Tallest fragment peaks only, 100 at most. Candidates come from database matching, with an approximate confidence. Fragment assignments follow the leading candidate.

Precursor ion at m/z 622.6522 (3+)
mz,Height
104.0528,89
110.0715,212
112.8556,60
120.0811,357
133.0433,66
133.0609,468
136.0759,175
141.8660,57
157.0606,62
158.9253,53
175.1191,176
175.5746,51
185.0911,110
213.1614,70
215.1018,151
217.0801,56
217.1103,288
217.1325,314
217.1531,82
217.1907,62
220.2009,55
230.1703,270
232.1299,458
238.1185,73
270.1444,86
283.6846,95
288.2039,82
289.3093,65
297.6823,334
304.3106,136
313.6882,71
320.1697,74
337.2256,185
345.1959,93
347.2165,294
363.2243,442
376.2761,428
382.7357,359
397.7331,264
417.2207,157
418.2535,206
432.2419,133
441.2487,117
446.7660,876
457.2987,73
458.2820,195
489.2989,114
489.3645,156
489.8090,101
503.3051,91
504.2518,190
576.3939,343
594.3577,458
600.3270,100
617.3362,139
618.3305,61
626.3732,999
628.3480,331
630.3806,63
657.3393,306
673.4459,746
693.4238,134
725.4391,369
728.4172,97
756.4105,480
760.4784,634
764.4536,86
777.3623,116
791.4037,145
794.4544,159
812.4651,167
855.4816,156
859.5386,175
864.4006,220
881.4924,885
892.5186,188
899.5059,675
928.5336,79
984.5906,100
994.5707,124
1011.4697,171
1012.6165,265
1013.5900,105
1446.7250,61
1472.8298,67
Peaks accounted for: y1+ at 175.12 | y4+ at 417.22 | y5+ at 504.25 | y6+ at 617.34 | y7+ at 777.36 | y8+ at 864.40 | y9+ at 1011.47 | b1+ at 345.20 | b4+ at 600.33 | b5+ at 657.34 | b6+ at 756.41 | b7+ at 855.48 | a6+ at 728.42 | imm(F) at 120.08 | imm(C(cam)) at 133.04 | tag ion at 230.17
Peptide call: (+229.16)-DPGTGVVFSC(+57.02)LSGQGR
Chance of being right: 0.90
Alternative assignments: -
Modifications: a TMT 6/10/11-plex tag on the N-terminus and carbamidomethylation on C10 | Molecular formula: C76[13C]4H129N22[15N]O26S | Calculated monoisotopic mass: 1864.9304 Da | Precursor error: +2.3 ppm | Share of listed intensity explained: 17% | Bond coverage: 11 of 15 | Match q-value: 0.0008 | Species: Rattus norvegicus
Likely co-fragmented peptide: (+229.16)-LNHVAAGLVSPSLK(+229.16)/3 at m/z 622.06, with y1+ at 376.28 | b2+ at 457.30 | y3+ at 576.39 | b3+ at 594.36 | y4+ at 673.45 | b4+ at 693.42 | y5+ at 760.48 | b7+ at 892.52

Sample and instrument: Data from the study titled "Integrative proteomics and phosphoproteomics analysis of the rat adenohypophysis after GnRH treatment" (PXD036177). The origin of the sample is Rattus norvegicus. Recorded for this sample: material: adenohypophysis; multiplexed conditions: negative control and GnRH (gonadorelin) treated. Digested with trypsin. Mass spectrometer: Q Exactive HF. Fragmentation method: HCD.